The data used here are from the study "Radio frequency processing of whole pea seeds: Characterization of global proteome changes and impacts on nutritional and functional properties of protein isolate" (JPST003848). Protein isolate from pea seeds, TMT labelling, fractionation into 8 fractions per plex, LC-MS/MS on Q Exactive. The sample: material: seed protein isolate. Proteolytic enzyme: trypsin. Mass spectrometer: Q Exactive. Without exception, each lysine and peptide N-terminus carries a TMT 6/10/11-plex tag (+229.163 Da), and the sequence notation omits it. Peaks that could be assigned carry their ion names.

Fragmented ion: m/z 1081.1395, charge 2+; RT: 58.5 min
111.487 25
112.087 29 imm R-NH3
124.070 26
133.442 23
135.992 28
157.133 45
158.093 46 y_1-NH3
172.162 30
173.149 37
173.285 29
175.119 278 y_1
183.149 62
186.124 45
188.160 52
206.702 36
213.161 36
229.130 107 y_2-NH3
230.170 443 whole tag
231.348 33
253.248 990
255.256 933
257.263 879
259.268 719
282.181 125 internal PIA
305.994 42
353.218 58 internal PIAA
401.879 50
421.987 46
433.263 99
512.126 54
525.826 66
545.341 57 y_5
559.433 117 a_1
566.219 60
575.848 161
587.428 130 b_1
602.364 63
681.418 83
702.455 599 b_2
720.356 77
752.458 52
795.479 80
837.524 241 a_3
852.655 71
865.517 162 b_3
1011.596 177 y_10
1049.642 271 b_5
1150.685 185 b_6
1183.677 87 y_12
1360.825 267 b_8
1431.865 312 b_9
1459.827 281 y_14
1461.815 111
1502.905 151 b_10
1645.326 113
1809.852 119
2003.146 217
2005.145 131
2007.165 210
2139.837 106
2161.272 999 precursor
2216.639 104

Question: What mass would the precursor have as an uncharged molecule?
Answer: Neutral mass = 2 × (m/z − 1.00728) = 2160.264 Da.

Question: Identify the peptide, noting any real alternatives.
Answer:
1) KDYLATPIAANVSLAR: high

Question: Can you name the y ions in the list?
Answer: y1, y5, y10, y12 and y14.